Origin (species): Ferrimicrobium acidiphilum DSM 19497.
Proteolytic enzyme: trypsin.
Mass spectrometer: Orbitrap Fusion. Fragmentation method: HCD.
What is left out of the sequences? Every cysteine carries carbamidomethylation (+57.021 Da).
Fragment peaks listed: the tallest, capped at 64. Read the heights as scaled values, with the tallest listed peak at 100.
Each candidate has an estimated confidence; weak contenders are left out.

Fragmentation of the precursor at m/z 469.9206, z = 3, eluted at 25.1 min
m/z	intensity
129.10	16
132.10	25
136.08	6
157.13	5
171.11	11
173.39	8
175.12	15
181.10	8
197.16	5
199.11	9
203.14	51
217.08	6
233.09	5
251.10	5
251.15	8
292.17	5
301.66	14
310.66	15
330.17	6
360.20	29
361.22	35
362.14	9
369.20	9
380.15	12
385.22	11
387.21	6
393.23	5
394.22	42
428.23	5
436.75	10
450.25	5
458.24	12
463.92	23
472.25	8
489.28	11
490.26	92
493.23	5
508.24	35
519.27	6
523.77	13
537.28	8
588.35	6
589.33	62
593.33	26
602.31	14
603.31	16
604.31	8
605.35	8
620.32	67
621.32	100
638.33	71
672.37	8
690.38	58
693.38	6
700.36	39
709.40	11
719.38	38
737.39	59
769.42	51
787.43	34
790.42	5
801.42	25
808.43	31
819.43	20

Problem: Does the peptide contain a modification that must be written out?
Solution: Yes. On the peptide: deamidation on Q9.

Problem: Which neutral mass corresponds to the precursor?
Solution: Computed: 1406.740 Da. Method: (m/z − 1.00728) × 3.

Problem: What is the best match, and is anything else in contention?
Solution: KYSEIPTVQ(deam)SVR (confident, 99%)

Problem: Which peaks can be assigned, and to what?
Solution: 621.32 [b(5)], 490.26 [y(4)], 589.33 [y(5)], 690.38 [y(6)], 769.42 [y(7)-H2O], 394.22 [y(7)^2+], 700.36 [b(6)-H2O], 508.24 [b(4)], 361.22 [y(3)], 787.43 [y(7)], 593.33 [a(5)], 801.42 [b(7)-H2O], 463.92 [precursor-H2O^3+], 819.43 [b(7)], 603.31 [b(5)-H2O], 175.12 [y(1)], 380.15 [internal-YSE], 171.11 [internal-PT-CO], 385.22 [y(7)-H2O^2+], 362.14 [internal-YSE-H2O], 199.11 [internal-PT], 472.25 [y(4)-H2O], 181.10 [b(3)-H2O^2+], 672.37 [y(6)-H2O], 136.08 [imm. Y], 217.08 [internal-SE], 330.17 [internal-SEI], 493.23 [internal-YSEI], 251.10 [internal-YS], 292.17 [b(2)], 233.09 [internal-YS-H2O]

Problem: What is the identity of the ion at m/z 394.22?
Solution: m/z 394.22 is y(7)^2+: the last 7 residues (PTVQSVR), charge 2+.

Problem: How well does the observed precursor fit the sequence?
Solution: m/z calculated: 469.9208. Resulting error: -0.4 ppm.

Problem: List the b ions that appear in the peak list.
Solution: b2, b4, b5 and b7.